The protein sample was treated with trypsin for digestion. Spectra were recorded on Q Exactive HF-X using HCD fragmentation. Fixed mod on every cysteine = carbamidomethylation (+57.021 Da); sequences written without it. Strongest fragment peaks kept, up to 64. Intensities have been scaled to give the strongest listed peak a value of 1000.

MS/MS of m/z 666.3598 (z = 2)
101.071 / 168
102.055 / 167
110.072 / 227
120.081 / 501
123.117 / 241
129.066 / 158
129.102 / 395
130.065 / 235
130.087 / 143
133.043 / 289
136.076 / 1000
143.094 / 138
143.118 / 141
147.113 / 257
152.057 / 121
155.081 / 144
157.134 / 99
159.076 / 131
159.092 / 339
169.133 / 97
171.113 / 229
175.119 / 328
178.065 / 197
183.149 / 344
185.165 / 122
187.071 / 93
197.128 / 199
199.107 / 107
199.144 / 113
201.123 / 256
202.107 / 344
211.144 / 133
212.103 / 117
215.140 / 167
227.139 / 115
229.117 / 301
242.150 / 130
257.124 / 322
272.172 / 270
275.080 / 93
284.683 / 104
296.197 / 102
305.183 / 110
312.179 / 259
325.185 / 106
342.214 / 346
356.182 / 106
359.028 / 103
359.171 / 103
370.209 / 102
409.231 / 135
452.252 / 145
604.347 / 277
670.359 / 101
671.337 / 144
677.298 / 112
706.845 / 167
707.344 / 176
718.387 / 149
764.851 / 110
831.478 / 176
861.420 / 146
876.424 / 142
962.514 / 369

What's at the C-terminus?
That is lysine (K).

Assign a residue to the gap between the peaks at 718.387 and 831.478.
With a residue mass of 113.084, leucine or isoleucine (L/I) matches the gap of 113.091.

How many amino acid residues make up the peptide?
Length: 13 residues.

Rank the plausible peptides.
AGAGIMLNPNFVK
How sure: firm

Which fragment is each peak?
147.11 -> y1 | 604.35 -> y5 | 718.39 -> y6 | 831.48 -> y7 | 962.51 -> y8 | 129.07 -> b2 | 257.12 -> b4 | 370.21 -> b5 | 129.10 -> y1-H2O | 130.09 -> y1-NH3 | 101.07 -> a2 | 342.21 -> a5 | 242.15 -> internal AGI | 325.19 -> internal LNP | 359.17 -> internal PNF | 120.08 -> Imm-F

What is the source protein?
Glyceraldehyde-3-phosphate dehydrogenase (GAP, D7FSU9), residues 340 to 352.